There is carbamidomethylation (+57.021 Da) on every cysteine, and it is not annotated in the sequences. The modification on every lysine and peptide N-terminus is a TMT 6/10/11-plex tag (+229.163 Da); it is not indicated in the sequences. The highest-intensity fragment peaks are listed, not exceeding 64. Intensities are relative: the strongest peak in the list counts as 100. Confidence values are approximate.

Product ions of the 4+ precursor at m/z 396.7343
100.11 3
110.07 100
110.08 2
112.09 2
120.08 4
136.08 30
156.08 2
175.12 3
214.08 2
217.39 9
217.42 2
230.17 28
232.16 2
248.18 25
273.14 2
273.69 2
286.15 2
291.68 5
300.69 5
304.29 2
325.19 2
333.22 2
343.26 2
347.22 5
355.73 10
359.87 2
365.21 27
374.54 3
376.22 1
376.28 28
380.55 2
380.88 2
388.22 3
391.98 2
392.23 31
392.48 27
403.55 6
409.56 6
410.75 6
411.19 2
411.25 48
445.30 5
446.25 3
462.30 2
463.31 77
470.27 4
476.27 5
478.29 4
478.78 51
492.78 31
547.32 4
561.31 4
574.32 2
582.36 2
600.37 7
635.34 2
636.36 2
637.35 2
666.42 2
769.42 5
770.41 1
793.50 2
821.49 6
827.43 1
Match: VDLALENHSK
Probability correct: 40%
What each peak is:
100.11 3 unassigned
110.07 100 immonium H
110.08 2 unassigned
112.09 2 unassigned
120.08 4 unassigned
136.08 30 unassigned
156.08 2 unassigned
175.12 3 unassigned
214.08 2 unassigned
217.39 9 unassigned
217.42 2 unassigned
230.17 28 cleaved tag
232.16 2 y2^2
248.18 25 unassigned
273.14 2 unassigned
273.69 2 unassigned
286.15 2 unassigned
291.68 5 y3-H2O^2
300.69 5 y3^2
304.29 2 unassigned
325.19 2 unassigned
333.22 2 unassigned
343.26 2 unassigned
347.22 5 unassigned
355.73 10 unassigned
359.87 2 unassigned
365.21 27 unassigned
374.54 3 unassigned
376.22 1 unassigned
376.28 28 y1
380.55 2 unassigned
380.88 2 unassigned
388.22 3 unassigned
391.98 2 unassigned
392.23 31 p-H2O^4
392.48 27 p-NH3^4
403.55 6 unassigned
409.56 6 unassigned
410.75 6 unassigned
411.19 2 unassigned
411.25 48 unassigned
445.30 5 y2-H2O
446.25 3 unassigned
462.30 2 unassigned
463.31 77 y2
470.27 4 y6-NH3^2
476.27 5 unassigned
478.29 4 unassigned
478.78 51 unassigned
492.78 31 unassigned
547.32 4 unassigned
561.31 4 b8^2
574.32 2 unassigned
582.36 2 y3-H2O
600.37 7 y3
635.34 2 unassigned
636.36 2 unassigned
637.35 2 unassigned
666.42 2 unassigned
769.42 5 unassigned
770.41 1 unassigned
793.50 2 unassigned
821.49 6 unassigned
827.43 1 unassigned

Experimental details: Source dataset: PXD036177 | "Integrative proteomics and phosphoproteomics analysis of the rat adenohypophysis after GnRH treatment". The material is from Rattus norvegicus. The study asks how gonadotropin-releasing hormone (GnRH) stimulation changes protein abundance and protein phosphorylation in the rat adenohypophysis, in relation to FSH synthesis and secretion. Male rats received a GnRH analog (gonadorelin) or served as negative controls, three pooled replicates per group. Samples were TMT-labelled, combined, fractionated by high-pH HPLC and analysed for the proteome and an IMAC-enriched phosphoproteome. Experimental condition: material: adenohypophysis; multiplexed conditions: negative control and GnRH (gonadorelin) treated. Digestion was done with trypsin. Fragmentation was carried out by HCD, with Q Exactive HF as the instrument.